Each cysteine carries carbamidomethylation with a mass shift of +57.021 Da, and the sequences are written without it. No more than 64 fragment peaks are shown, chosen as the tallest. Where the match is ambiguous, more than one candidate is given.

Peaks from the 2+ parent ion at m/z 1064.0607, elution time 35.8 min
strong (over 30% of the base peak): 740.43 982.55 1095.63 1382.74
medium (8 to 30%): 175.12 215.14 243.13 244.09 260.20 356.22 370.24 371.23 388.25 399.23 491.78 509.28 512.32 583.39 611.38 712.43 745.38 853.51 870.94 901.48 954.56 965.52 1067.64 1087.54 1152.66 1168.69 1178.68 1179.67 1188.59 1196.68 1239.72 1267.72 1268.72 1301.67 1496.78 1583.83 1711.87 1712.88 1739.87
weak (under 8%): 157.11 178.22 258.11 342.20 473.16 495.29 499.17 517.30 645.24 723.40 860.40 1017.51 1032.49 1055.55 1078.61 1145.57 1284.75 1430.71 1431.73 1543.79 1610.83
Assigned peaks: 982.55 -> b8, 1095.63 -> b9, 1382.74 -> b12, 740.43 -> b6, 611.38 -> b5, 243.13 -> int. IE, 1196.68 -> b10, 853.51 -> b7, 371.23 -> y3-NH3, 1739.87 -> b15, 1712.88 -> y15-NH3 13C, 954.56 -> a8, 1239.72 -> a11, 1496.78 -> b13, 745.38 -> y6, 260.20 -> y2, 1711.87 -> y15-NH3, 1268.72 -> b11 13C, 1267.72 -> b11, 1067.64 -> a9, 965.52 -> b8-NH3, 399.23 -> b3, 388.25 -> y3, 712.43 -> a6, 583.39 -> a5, 512.32 -> b4, 370.24 -> y3-H2O, 1168.69 -> a10, 356.22 -> int. IEL, 215.14 -> int. IT, 244.09 -> int. NE, 1178.68 -> b10-H2O, 1055.55 -> prec-NH3²⁺, 723.40 -> b6-NH3, 342.20 -> int. ELV, 860.40 -> y7, 1032.49 -> y9, 1610.83 -> b14, 258.11 -> int. EQ, 473.16 -> int. DNNE, 517.30 -> y4, 495.29 -> b4-NH3, 1078.61 -> b9-NH3, 1145.57 -> y10
Candidate sequences:
1) RIELVELEITADNNEQIK (prob. 0.99)
Formula: C91H155N25O33
Calculated monoisotopic mass: 2126.1219 Da
Mass error: -7.1 ppm
Explained intensity: 81%
Bonds covered: 14 of 17
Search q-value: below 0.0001
Protein: Polysaccharide export protein (Fjoh_0353, A5FN31)
Protein's organism: Flavobacterium johnsoniae

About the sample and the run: Sampled organism(s): Flavobacterium johnsoniae UW101. Sample conditions: strain: UW101; material: soluble fraction; extract: SDS-PAGE gel bands, trypsin digest. Proteins were proteolysed with trypsin. MS/MS acquired on Orbitrap Fusion Lumos.